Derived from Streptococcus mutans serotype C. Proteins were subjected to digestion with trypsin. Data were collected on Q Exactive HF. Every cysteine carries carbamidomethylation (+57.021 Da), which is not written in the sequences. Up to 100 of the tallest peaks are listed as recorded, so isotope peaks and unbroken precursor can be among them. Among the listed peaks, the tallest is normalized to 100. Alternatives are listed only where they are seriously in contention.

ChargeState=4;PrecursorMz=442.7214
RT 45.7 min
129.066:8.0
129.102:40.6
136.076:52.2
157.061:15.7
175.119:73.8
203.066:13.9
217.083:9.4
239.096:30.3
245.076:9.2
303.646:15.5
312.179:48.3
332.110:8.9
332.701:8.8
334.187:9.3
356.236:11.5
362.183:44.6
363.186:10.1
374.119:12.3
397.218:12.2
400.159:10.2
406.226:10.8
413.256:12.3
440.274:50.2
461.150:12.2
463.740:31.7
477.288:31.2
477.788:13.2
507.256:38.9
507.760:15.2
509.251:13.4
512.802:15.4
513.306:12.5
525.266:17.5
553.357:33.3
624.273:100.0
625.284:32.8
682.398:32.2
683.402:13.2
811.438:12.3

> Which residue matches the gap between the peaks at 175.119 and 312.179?
Measured gap 137.060 versus residue mass 137.059: a match to histidine (H).

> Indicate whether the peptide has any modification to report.
None to report.

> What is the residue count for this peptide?
Length: 14 residues.

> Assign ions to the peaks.
175.119 (y1), 312.179 (y2), 440.274 (y3), 553.357 (y4), 682.398 (y5), 811.438 (y6), 406.226 (y6²⁺), 463.740 (y7²⁺), 507.256 (y8²⁺), 509.251 (y12³⁺), 332.701 (y5-H2O²⁺), 397.218 (y6-H2O²⁺), 362.183 (b3-H2O), 624.273 (b5-H2O), 203.066 (int SD), 217.083 (int DE-CO), 245.076 (int DE), 332.110 (int SDE), 374.119 (int DEE), 400.159 (int HFD), 461.150 (int SDEE), 363.186 (b3-H2O M+1), 507.760 (y8²⁺ M+1), 683.402 (y5 M+1)

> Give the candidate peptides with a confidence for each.
ELHFDISDEELKHR (0.99)

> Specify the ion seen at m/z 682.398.
m/z 682.398 is due to y5, that is, the last 5 residues (ELKHR), charge 1+.

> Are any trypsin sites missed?
The missed-cleavage count is 1, with no cut after K12.